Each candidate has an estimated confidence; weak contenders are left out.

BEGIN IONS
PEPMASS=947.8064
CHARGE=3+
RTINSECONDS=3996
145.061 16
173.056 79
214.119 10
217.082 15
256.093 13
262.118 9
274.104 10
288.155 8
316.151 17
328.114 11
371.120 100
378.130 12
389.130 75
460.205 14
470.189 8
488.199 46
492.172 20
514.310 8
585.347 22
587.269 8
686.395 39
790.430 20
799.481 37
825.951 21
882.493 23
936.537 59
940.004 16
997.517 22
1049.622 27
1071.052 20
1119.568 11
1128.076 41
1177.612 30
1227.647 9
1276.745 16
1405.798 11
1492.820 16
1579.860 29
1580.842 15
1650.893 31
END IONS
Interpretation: (carb)-ETDVVNFDDIASSENLLHLTANRPK [almost certain]
Modifications: carbamylation on the N-terminus | Elemental formula: C121H193N35O44 | Monoisotopic mass: 2840.3941 Da | Precursor mass error: +1.2 ppm | Explained intensity: 96% | Cleavages seen: 20 of 24 | Species: Homo sapiens
Identified fragments: 145.061 a1, 173.056 b1, 214.119 internal VN, 217.082 internal TD, 256.093 b2-H2O, 262.118 internal NF, 274.104 b2, 316.151 internal TDV, 371.120 b3-H2O, 378.130 internal FDD, 389.130 b3, 460.205 a4, 470.189 b4-H2O, 488.199 b4, 492.172 internal NFDD, 514.310 y4, 585.347 y5, 587.269 b5, 686.395 y6, 790.430 y14 2+, 799.481 y7, 825.951 y15 2+, 882.493 y16 2+, 936.537 y8, 940.004 y17 2+, 997.517 y18 2+, 1049.622 y9, 1071.052 y19 2+, 1119.568 y20-NH3 2+, 1128.076 y20 2+, 1177.612 y21 2+, 1276.745 y11, 1405.798 y12, 1492.820 y13, 1579.860 y14, 1650.893 y15

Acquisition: The sample is from Homo sapiens. Sample conditions: clinical group: histologically normal; time: adult; material: CD4+ T cells; extract: basic reversed-phase peptide fractionation; method: basic reversed-phase fractionation, LTQ Orbitrap Elite; fraction: 12. Digestion enzyme: trypsin. Fragmentation: HCD.